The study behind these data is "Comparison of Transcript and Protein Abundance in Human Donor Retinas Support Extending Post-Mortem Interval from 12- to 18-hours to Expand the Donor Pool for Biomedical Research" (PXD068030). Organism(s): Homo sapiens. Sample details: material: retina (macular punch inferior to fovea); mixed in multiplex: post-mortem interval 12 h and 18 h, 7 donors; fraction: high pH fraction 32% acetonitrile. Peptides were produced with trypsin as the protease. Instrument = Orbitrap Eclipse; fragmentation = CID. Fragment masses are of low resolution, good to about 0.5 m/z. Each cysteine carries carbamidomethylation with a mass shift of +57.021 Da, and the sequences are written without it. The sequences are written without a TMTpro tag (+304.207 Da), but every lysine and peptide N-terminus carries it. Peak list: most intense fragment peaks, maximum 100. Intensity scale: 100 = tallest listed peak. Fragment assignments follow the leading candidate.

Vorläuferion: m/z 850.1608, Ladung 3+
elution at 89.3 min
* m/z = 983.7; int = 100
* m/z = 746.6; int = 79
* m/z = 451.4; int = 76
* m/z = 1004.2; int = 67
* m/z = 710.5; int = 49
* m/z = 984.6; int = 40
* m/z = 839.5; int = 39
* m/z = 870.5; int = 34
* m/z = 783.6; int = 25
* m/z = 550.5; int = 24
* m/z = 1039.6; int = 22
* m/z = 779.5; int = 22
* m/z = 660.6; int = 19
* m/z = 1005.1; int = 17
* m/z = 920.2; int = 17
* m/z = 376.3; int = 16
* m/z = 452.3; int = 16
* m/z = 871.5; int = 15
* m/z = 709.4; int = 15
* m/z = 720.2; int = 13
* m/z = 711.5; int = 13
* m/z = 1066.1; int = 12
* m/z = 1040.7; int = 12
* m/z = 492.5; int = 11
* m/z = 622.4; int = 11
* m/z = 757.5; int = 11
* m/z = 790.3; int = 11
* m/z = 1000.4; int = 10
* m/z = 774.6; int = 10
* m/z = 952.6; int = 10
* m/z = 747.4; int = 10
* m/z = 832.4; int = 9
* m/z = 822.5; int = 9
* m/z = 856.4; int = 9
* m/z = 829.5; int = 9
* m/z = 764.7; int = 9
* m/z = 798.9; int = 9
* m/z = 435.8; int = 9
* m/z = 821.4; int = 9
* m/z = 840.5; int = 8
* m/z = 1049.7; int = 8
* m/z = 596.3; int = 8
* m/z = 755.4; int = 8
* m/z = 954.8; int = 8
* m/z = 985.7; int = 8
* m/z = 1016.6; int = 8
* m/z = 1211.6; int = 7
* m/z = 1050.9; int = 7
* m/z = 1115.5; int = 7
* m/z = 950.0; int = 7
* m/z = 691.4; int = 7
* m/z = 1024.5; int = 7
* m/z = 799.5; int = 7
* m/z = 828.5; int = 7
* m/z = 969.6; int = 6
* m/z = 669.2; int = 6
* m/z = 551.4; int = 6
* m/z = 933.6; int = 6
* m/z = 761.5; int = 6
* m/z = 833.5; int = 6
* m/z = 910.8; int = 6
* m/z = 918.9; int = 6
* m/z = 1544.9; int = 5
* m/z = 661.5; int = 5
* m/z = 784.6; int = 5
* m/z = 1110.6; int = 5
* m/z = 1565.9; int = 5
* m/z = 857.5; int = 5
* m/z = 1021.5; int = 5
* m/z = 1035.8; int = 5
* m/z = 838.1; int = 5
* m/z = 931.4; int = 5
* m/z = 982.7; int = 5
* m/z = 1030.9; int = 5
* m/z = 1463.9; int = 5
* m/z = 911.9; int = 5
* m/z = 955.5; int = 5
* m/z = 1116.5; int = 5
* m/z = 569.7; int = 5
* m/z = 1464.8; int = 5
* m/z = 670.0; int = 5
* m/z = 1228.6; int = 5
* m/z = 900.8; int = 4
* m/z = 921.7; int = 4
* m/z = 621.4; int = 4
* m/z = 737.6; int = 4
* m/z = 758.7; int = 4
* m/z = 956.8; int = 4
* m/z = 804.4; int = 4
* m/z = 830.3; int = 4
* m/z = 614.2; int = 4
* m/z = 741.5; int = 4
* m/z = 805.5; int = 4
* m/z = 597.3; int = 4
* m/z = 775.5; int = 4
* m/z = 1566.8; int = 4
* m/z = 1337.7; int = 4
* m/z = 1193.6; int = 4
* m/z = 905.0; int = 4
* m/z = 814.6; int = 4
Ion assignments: 451.4 -> y_1, 550.5 -> y_2, 710.5 -> y_3, 839.5 -> y_4, 952.6 -> y_5, 1039.6 -> y_6, 1110.6 -> y_7, 1211.6 -> y_8, 1565.9 -> y_12, 783.6 -> y_12 2+, 376.3 -> b_1, 757.5 -> b_6, 870.5 -> b_7, 435.8 -> b_7 2+, 983.7 -> b_8, 492.5 -> b_8 2+, 720.2 -> b_13 2+, 755.4 -> b_14 2+, 798.9 -> b_15 2+, 920.2 -> b_17 2+, 1000.4 -> b_18 2+, 1049.7 -> b_19 2+, 822.5 -> y_4-NH3, 774.6 -> y_12-H2O 2+, 660.6 -> b_12-H2O 2+, 746.6 -> b_14-H2O 2+, 790.3 -> b_15-H2O 2+, 452.3 -> y_1 13C, 551.4 -> y_2 13C, 711.5 -> y_3 13C, 840.5 -> y_4 13C, 871.5 -> b_7 13C, 984.6 -> b_8 13C, 1040.7 -> y_6 13C, 1566.8 -> y_12 13C
Top candidate: APGGGLILPGSLTASLECVK (0.99)
PTMs: only the fixed ones | Theoretical neutral mass: 2547.4591 Da | Explained intensity: 61% | Bonds covered: 12 of 19 | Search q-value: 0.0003 | Taxon: Homo sapiens | Precursor neutral mass: 2547.461 Da